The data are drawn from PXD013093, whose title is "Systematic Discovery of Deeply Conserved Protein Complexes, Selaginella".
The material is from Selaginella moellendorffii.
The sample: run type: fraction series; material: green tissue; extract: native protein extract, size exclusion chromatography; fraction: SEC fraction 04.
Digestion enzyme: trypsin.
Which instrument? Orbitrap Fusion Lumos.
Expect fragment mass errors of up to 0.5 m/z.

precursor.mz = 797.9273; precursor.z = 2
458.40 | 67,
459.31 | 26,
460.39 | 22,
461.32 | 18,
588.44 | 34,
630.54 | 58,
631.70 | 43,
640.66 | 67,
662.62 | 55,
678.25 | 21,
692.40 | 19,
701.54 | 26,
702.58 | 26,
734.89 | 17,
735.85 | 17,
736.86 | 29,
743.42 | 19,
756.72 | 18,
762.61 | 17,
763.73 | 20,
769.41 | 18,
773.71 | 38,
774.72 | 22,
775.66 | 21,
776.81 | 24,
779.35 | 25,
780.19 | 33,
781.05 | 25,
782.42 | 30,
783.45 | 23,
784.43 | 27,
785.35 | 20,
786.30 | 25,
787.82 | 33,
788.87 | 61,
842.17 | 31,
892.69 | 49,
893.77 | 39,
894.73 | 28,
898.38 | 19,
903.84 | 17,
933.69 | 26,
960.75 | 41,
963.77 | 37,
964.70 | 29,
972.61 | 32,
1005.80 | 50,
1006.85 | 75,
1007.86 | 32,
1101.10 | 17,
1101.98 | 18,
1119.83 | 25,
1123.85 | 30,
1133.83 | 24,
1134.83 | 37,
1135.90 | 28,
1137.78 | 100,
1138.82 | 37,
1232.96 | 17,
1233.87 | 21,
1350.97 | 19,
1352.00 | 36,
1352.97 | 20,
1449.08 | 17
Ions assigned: y4 at 458.40, y6 at 662.62, y8 at 903.84, y9 at 960.75, y10 at 1123.85, b7 at 692.40, b9 at 933.69, b11 at 1137.78, prec-H2O^2 at 788.87, y4 13C at 459.31, b11 13C at 1138.82
Peptide call: SLAAEYGLQGFPTIK 90%
Mods: none
Elemental formula: C74H115N17O22
Precursor error: -0.1 ppm
Intensity explained: 24%
Bonds covered: 5 of 14
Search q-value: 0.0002
Measured neutral mass: 1593.840 Da
Order taken from the database: S1-E5, L8-Q9, G10-F11, P12-K15